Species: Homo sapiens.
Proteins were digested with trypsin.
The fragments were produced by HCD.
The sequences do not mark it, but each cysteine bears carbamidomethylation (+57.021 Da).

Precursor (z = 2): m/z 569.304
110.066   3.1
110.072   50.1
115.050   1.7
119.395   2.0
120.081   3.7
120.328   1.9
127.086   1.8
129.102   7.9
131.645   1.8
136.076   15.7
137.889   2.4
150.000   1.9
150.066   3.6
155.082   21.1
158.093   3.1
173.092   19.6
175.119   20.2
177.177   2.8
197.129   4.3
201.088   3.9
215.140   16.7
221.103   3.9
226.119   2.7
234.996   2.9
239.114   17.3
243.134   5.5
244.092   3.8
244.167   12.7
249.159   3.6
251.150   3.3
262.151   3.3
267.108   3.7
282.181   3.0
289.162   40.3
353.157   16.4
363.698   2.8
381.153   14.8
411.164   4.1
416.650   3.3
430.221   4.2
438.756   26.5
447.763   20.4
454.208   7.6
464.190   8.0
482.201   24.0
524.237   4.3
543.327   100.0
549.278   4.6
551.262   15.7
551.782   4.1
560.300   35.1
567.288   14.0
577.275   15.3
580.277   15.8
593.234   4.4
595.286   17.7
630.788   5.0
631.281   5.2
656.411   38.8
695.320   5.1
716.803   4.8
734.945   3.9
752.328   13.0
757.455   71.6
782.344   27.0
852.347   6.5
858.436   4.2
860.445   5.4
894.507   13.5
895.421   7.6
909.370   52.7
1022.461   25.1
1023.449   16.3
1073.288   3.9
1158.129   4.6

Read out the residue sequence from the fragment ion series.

The precursor at m/z 569.304, charge 2+, has a neutral mass of 1136.593 Da.

In the y series, reading runs from the C-terminus and begins at water plus a proton (19.018):
y1 175.119: +156.101 = R
y2 262.151: +87.032 = S
y ion 543.327: +281.176 = residues left unassigned
y ion 656.411: +113.084 = L/I
y ion 757.455: +101.044 = T
What is left from the last y ion to MH+: 380.15 = residues left unassigned

b series | from N-terminus | start H+ (1.007):
b ion 115.050: +114.043 = tentatively N, or G + G
b ion 244.092: +129.042 = tentatively E
b ion 381.153: +137.061 = H
b ion 482.201: +101.048 = T
b ion 595.286: +113.085 = L/I

Together the steps give (114.043 Da)(129.042 Da)HTL(281.176 Da)SR, with each open stretch written as its mass. Mass does not tell L from I, so L stands for either.

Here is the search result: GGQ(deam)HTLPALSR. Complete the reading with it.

114.043: GG, 114.043 by calculation
129.042: Q(deam), 129.043 by calculation
281.176: PAL, 281.174 by calculation
The whole peptide comes to 1136.594 Da, against 1136.593 measured.

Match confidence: 0.99
Assignments: 175.12 = y1, 262.15 = y2, 543.33 = y5, 656.41 = y6, 757.46 = y7, 447.76 = y8++, 115.05 = b2, 244.09 = b3, 381.15 = b4, 482.20 = b5, 595.29 = b6, 158.09 = y1-NH3, 438.76 = y8-H2O++, 464.19 = b5-H2O, 577.28 = b6-H2O, 430.22 = b9-NH3++, 353.16 = a4, 454.21 = a5, 567.29 = a6, 560.30 = prec-H2O++, 197.13 = internal TL-H2O, 215.14 = internal TL, 221.10 = internal HT-H2O, 239.11 = internal HT, 267.11 = internal Q(deam)H, 282.18 = internal LPA, 110.07 = immonium H